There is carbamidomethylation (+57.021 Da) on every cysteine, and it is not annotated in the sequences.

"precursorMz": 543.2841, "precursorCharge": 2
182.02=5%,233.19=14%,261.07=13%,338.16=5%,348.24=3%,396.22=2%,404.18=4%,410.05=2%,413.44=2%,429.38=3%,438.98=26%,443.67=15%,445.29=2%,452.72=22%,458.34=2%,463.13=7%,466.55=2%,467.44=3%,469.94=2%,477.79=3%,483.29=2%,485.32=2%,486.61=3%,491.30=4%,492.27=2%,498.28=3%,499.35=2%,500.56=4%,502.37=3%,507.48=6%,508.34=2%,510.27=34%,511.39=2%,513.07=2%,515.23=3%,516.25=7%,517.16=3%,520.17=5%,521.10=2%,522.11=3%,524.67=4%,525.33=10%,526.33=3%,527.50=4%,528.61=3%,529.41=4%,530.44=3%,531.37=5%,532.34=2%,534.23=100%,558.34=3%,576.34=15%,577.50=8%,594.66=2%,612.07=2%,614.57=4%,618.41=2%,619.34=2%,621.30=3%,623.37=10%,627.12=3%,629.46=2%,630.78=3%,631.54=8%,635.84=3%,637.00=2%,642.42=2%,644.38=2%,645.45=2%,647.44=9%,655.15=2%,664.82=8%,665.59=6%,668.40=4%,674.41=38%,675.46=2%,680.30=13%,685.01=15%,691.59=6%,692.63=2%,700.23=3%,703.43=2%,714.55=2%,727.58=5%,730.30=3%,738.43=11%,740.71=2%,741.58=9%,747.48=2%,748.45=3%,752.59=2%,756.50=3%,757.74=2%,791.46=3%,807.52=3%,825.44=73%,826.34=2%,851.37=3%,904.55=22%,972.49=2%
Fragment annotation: y(1) +Y (182.02), y(2) +R (338.16), y(4) +AT (510.27), y(5) +I (623.37), y(6) +D (738.43), y(7) +S (825.44), y(8) +F (972.49), b(2) +LF (261.07), b(3) +S (348.24), b(5) +DI (576.34), b(6) +A (647.44), b(7) +T (748.45), b(8) +R (904.55), b(8)²⁺ (452.72), y(7)-H2O (807.52), b(4)-H2O (445.29), b(5)-H2O (558.34), a(2) (233.19), precursor-H2O²⁺ (534.23), y(4)+i (511.39), b(5)+i (577.50), y(7)+i (826.34)
Plausible peptides:
1. LFSDIATRY (99%)
Modified residues: none
Elemental formula: C50H76N12O15
Calculated monoisotopic mass: 1084.5553 Da
Mass error: -1.5 ppm
Explained intensity: 51%
Bonds covered: 8 of 8
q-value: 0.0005
From protein: Large ribosomal subunit protein bL17 (rplQ, P20277)
Position in protein: 83-91
Organism: Bacillus subtilis
Measured neutral mass: 1084.554 Da
Termini: one end was not made by the enzyme

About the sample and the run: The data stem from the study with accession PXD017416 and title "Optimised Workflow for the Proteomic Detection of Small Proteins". The sample was taken from Bacillus subtilis subsp. subtilis str. 168. Sample details: strain: 168 trp+; material: cells (intracellular proteins); extract: Lys-C digest; method: LTQ Orbitrap Elite, CID. Which fragmentation method? CID. Fragment m/z values are accurate only to about 0.5.